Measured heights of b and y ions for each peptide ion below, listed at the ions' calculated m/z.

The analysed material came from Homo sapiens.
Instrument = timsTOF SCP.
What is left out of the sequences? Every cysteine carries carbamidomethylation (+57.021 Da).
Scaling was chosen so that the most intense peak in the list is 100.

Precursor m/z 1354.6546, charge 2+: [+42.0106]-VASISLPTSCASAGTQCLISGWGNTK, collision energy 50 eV
picco 362.203 int. 74 "y3", picco 419.225 int. 92 "y4", picco 605.304 int. 42 "y5"
picco 662.326 int. 100 "y6", picco 749.358 int. 70 "y7", picco 862.442 int. 44 "y8"
picco 975.526 int. 50 "y9"

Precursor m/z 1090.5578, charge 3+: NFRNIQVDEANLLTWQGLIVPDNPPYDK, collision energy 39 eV
picco 425.203 int. 9 "y3", picco 473.219 int. 48 "y8++", picco 522.256 int. 14 "y4"
picco 522.753 int. 34 "y9++", picco 532.263 int. 8 "b4", picco 619.309 int. 39 "y5"
picco 645.347 int. 15 "b5", picco 651.315 int. 49 "b11++", picco 707.857 int. 100 "b12++"
picco 728.378 int. 37 "y13++", picco 733.352 int. 24 "y6", picco 764.399 int. 31 "b13++"
picco 773.405 int. 23 "b6", picco 814.923 int. 27 "b14++", picco 871.941 int. 40 "y15++"
picco 945.431 int. 74 "y8", picco 971.992 int. 44 "b16++", picco 985.025 int. 25 "y17++"
picco 987.501 int. 14 "b8", picco 1042.047 int. 41 "y18++", picco 1044.500 int. 47 "y9"
picco 1057.045 int. 34 "b18++", picco 1113.587 int. 38 "b19++", picco 1116.543 int. 11 "b9"
picco 1157.584 int. 23 "y10", picco 1163.121 int. 33 "b20++", picco 1313.163 int. 37 "y23++"
picco 1327.689 int. 8 "y12", picco 1455.748 int. 11 "y13"

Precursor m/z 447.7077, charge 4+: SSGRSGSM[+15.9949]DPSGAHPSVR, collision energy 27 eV
picco 454.241 int. 73 "y9++", picco 458.272 int. 95 "y4", picco 532.247 int. 100 "b6"
picco 595.331 int. 54 "y5", picco 619.279 int. 93 "b7", picco 666.368 int. 80 "y6"
picco 723.390 int. 93 "y7", picco 810.422 int. 61 "y8", picco 907.474 int. 63 "y9"

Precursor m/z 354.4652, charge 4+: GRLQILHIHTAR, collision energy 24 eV
picco 347.204 int. 57 "y3", picco 455.272 int. 80 "b4", picco 484.263 int. 89 "y4"
picco 568.357 int. 72 "b5", picco 597.347 int. 100 "y5"

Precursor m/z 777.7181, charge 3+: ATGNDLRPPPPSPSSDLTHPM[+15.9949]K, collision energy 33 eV
picco 344.156 int. 31 "b4", picco 413.214 int. 29 "b8++", picco 461.741 int. 51 "b9++"
picco 510.267 int. 34 "b10++", picco 528.260 int. 45 "y4", picco 558.793 int. 49 "b11++"
picco 564.771 int. 100 "y10++", picco 572.267 int. 24 "b6", picco 602.309 int. 47 "b12++"
picco 629.308 int. 14 "y5", picco 728.369 int. 36 "b7", picco 802.393 int. 33 "y15++"
picco 825.421 int. 17 "b8", picco 857.419 int. 23 "y7", picco 880.443 int. 10 "y16++"
picco 922.474 int. 26 "b9", picco 944.451 int. 16 "y8", picco 1031.483 int. 3 "y9"
picco 1128.535 int. 22 "y10", picco 1130.555 int. 12 "y21++", picco 1312.620 int. 8 "y12"

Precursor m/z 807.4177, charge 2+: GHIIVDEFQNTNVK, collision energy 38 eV
picco 308.172 int. 100 "b3", picco 421.256 int. 38 "b4", picco 520.324 int. 57 "b5"
picco 575.315 int. 24 "y5", picco 635.351 int. 41 "b6", picco 703.373 int. 25 "y6"
picco 764.394 int. 34 "b7", picco 850.442 int. 25 "y7", picco 911.462 int. 27 "b8"
picco 979.484 int. 42 "y8", picco 1039.521 int. 18 "b9", picco 1094.511 int. 19 "y9"
picco 1193.580 int. 25 "y10", picco 1368.654 int. 24 "b12"

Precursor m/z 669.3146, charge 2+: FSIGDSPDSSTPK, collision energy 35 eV
picco 405.213 int. 46 "b4", picco 432.245 int. 25 "y4", picco 607.272 int. 82 "b6"
picco 634.304 int. 77 "y6", picco 731.357 int. 24 "y7", picco 818.389 int. 68 "y8"
picco 933.416 int. 53 "y9", picco 990.437 int. 37 "y10", picco 1190.554 int. 100 "y12"

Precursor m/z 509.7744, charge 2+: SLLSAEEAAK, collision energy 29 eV
picco 418.230 int. 32 "y4", picco 618.309 int. 60 "y6", picco 705.341 int. 81 "y7"
picco 818.425 int. 41 "y8", picco 872.436 int. 100 "b9"

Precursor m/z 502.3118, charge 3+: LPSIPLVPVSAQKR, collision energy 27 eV
picco 298.176 int. 70 "b3", picco 393.235 int. 100 "y7++", picco 411.260 int. 64 "b4"
picco 508.313 int. 79 "b5", picco 547.838 int. 83 "y10++", picco 589.342 int. 82 "y5"
picco 604.380 int. 47 "y11++", picco 621.397 int. 51 "b6", picco 688.410 int. 44 "y6"
picco 696.422 int. 41 "y13++", picco 720.465 int. 31 "b7", picco 785.463 int. 72 "y7"
picco 884.531 int. 62 "y8"

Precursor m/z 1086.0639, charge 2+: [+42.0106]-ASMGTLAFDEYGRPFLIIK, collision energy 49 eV
picco 260.197 int. 66 "y2", picco 332.127 int. 42 "b3", picco 373.281 int. 34 "y3"
picco 389.149 int. 21 "b4", picco 486.365 int. 21 "y4", picco 490.197 int. 44 "b5"
picco 603.281 int. 31 "b6", picco 633.433 int. 27 "y5", picco 674.318 int. 100 "b7"
picco 730.486 int. 39 "y6", picco 821.386 int. 81 "b8", picco 886.587 int. 18 "y7"
picco 936.413 int. 16 "b9", picco 943.609 int. 36 "y8", picco 1106.672 int. 18 "y9"
picco 1235.715 int. 19 "y10", picco 1350.742 int. 10 "y11", picco 1497.810 int. 16 "y12"

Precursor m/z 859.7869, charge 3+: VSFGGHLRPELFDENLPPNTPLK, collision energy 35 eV
picco 448.219 int. 55 "b5", picco 669.393 int. 61 "y6", picco 670.859 int. 55 "b12++"
picco 766.446 int. 56 "y7", picco 854.463 int. 100 "b8"

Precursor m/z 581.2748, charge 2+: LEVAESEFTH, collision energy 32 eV
picco 243.134 int. 37 "b2", picco 257.124 int. 75 "y2", picco 342.202 int. 100 "b3"
picco 404.193 int. 62 "y3", picco 413.239 int. 30 "b4", picco 533.235 int. 27 "y4"
picco 542.282 int. 21 "b5", picco 620.267 int. 54 "y5", picco 629.314 int. 34 "b6"
picco 749.310 int. 31 "y6", picco 820.347 int. 59 "y7", picco 919.416 int. 65 "y8"
picco 1048.458 int. 29 "y9"